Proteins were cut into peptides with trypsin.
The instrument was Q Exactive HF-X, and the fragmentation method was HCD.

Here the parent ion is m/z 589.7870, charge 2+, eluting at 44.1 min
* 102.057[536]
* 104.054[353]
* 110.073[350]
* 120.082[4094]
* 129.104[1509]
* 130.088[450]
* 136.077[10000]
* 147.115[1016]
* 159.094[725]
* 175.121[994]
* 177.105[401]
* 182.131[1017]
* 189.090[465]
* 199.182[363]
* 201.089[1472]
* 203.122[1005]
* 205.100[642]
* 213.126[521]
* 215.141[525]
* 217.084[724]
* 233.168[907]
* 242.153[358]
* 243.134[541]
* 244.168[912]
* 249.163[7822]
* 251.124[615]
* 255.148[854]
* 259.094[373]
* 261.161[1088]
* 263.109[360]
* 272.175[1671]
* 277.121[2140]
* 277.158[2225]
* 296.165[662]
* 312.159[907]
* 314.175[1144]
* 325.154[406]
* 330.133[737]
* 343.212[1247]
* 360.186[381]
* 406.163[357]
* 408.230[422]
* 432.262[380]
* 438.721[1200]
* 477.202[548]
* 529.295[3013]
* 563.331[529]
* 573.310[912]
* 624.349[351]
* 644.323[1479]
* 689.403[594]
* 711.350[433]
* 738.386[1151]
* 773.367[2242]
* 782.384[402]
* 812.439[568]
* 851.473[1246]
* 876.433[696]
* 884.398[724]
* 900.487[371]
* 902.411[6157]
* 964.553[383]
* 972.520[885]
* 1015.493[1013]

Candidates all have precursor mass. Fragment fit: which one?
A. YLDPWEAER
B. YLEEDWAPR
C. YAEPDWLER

B, which is YLEEDWAPR. Tally of matched b and y ions: 4 for A, 9 for B and 2 for C.

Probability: 99%
Peak annotations: y1 +R at 175.121; y2 +P at 272.175; y3 +A at 343.212; y4 +W at 529.295; y5 +D at 644.323; y6 +E at 773.367; y7 +E at 902.411; y8 +L at 1015.493; b2 +YL at 277.158; y2-17 at 255.148; y7-18 at 884.398; a2 at 249.163; internal EE at 259.094; imm(E) at 102.057; imm(Y) at 136.077; imm(W) at 159.094